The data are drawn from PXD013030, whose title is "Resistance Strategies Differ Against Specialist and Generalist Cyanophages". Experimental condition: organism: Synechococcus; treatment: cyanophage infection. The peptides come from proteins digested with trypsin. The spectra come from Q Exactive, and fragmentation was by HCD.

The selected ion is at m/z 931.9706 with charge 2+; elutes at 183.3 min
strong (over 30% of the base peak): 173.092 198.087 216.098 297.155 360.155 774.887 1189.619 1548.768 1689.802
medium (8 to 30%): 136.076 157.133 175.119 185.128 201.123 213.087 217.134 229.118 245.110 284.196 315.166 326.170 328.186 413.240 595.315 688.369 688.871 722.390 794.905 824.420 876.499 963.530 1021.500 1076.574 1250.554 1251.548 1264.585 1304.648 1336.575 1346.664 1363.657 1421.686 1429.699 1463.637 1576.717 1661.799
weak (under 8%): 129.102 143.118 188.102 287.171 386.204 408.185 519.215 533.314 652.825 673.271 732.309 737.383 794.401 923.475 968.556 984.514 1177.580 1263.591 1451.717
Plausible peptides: {"NTVPFDPESPFVTSGIR": "50%", "NTVPFDPESPFVTSGLR": "50%"}
Mass alone cannot separate the I and L versions.
Measured neutral mass: 1861.927 Da
Identified fragments for the first candidate:
175.119 y1
876.499 y8
963.530 y9
1189.619 y11
595.315 y11++
1304.648 y12
652.825 y12++
1451.717 y13
1548.768 y14
774.887 y14++
824.420 y15++
216.098 b2
315.166 b3
198.087 b2-H2O
297.155 b3-H2O
188.102 a2
287.171 a3
201.123 internal TV
213.087 internal DP
360.155 internal PFD